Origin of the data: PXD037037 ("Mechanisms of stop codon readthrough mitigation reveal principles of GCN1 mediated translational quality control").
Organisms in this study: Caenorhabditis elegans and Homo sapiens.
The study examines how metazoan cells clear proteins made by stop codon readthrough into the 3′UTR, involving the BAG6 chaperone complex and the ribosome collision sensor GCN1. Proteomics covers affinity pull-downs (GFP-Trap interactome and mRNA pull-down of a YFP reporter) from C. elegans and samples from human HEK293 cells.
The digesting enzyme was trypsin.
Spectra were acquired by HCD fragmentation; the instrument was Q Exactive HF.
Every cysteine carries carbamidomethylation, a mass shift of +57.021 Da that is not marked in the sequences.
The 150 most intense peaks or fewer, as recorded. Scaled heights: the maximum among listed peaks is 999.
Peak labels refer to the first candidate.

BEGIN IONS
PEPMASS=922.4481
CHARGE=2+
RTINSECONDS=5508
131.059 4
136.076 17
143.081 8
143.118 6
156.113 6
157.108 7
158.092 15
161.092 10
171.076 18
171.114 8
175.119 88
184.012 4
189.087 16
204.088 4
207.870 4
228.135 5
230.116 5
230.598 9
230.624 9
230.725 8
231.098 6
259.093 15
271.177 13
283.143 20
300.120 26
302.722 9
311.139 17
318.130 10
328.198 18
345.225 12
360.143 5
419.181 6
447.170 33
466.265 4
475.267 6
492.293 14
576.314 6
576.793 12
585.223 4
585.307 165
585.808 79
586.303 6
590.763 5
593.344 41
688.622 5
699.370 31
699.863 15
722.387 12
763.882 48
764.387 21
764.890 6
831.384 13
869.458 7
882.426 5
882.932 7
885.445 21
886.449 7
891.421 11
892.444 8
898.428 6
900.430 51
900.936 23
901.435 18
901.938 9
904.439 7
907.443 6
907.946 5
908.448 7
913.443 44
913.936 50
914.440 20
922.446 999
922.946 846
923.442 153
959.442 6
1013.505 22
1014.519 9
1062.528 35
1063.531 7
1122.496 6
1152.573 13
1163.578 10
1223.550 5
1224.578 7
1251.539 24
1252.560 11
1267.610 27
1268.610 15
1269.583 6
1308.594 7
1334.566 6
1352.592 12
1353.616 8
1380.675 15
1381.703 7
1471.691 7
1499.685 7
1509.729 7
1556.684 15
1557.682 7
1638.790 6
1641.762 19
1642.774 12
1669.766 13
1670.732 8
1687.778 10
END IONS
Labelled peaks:
y1	175.119
y3	345.225
y4	492.293
y5	593.344
y6	722.387
y7	885.445
y8	1013.505
y9²⁺	585.307
y11²⁺	699.370
y12²⁺	763.882
b2	189.087
b3	318.130
b4	447.170
b7	831.384
b8	959.442
b9	1122.496
b10	1251.539
b11	1352.592
b13	1556.684
b14	1669.766
y1-H2O	157.108
y1-NH3	158.092
y2-NH3	271.177
y3-NH3	328.198
y4-NH3	475.267
y5-NH3	576.314
y9-NH3	1152.573
y9-NH3²⁺	576.793
y10-NH3	1267.610
y12-NH3	1509.729
y13-NH3	1638.790
b2-H2O	171.076
b3-H2O	300.120
a2	161.092
a10	1223.550
prec-H2O²⁺	913.443
prec²⁺	922.446
GL-CO internal	143.118
GL internal	171.114
TE internal	231.098
EE internal	259.093
TEE internal	360.143
immonium Y	136.076
y9²⁺ isotope	585.808
y12²⁺ isotope	764.387
y12²⁺ 2nd isotope	764.890
y7 isotope	886.449
prec²⁺ isotope	922.946
prec²⁺ 2nd isotope	923.442
y10-NH3 isotope	1268.610
b13 isotope	1557.682
Hits:
* STEEIDRQYETFGLR (0.99)
Cleavages seen: 12 of 14
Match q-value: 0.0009
Peptide ends: one end was not made by the enzyme